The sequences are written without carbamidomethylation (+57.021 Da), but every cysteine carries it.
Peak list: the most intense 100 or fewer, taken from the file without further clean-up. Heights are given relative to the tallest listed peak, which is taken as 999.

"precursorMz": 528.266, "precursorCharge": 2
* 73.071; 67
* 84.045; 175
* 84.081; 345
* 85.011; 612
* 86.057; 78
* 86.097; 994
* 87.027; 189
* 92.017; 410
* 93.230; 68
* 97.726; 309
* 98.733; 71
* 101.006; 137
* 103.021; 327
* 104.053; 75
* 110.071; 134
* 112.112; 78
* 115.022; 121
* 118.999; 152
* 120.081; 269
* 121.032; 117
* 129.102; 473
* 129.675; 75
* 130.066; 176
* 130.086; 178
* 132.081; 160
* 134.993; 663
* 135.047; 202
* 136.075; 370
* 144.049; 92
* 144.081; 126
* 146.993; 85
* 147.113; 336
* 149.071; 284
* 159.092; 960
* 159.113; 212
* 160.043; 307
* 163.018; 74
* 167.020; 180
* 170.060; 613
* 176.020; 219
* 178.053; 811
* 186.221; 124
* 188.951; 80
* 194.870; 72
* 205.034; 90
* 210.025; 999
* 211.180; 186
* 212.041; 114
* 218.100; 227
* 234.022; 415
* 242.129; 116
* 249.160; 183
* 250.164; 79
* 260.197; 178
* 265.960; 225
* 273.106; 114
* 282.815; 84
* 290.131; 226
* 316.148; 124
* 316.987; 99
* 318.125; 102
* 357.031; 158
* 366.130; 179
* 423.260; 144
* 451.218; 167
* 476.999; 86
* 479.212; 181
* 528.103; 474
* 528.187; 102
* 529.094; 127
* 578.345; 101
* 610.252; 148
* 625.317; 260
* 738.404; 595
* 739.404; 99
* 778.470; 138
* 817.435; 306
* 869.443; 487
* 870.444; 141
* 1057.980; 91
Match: WMLSDYIK, secure
Modifications: none | Explained intensity: 34% | Backbone bonds with an ion: 6 of 7 | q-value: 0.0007 | Source protein: Cleavage and polyadenylation specificity factor 73 (Cpsf73, Q9VE51) | Location: 111-118 | Stretches of unproven order: S4-D5
Fragment matches:
- 86.097: immonium L/I
- 159.092: immonium W
- 738.404: y6
- 869.443: y7
- 129.102: y1-H2O
- 136.075: immonium Y
- 84.081: immonium K-NH3
- 147.113: y1
- 625.317: y5
- 290.131: a2
- 479.212: internal LSDY
- 366.130: internal SDY
- 260.197: y2
- 130.086: y1-NH3
- 423.260: y3
- 870.444: y7 isotope
- 316.148: internal LSD
- 318.125: b2
- 739.404: y6 isotope
- 104.053: immonium M

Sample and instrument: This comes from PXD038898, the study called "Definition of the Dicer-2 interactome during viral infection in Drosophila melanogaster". Organism of origin: Drosophila melanogaster. Protein cleavage by trypsin. The spectra were recorded on Q Exactive.